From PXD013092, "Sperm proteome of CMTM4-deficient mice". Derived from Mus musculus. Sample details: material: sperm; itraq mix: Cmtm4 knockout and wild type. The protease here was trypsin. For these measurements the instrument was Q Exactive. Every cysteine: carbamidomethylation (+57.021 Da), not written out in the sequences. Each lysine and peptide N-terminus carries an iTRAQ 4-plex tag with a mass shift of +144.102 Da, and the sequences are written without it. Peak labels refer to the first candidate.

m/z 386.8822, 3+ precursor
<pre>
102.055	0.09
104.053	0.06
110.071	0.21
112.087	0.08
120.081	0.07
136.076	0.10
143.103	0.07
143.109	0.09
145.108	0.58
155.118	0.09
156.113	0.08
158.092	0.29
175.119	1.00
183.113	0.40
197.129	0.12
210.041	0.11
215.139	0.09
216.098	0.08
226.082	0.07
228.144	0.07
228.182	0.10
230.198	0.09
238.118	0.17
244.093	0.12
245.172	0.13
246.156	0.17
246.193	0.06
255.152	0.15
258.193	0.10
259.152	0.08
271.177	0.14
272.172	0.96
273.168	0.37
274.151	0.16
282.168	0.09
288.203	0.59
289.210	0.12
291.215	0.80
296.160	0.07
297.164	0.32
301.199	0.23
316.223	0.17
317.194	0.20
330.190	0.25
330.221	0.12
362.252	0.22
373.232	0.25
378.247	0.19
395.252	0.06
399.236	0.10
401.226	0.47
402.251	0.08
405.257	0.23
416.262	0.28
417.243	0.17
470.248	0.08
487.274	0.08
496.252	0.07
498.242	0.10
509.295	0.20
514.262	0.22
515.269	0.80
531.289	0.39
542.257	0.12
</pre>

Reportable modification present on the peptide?
The answer is no.

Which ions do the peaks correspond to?
175.119 -> y(1), 288.203 -> y(2), 417.243 -> y(3), 531.289 -> y(4), 273.168 -> b(1), 330.190 -> b(2), 401.226 -> b(3), 515.269 -> b(4), 158.092 -> y(1)-NH3, 271.177 -> y(2)-NH3, 399.236 -> y(3)-H2O, 514.262 -> y(4)-NH3, 498.242 -> b(4)-NH3, 245.172 -> a(1), 373.232 -> a(3), 487.274 -> a(4), 102.055 -> Imm-E, 112.087 -> Imm-R-NH3, 145.108 -> intact tag

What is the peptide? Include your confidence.
QGANINEIR - near certain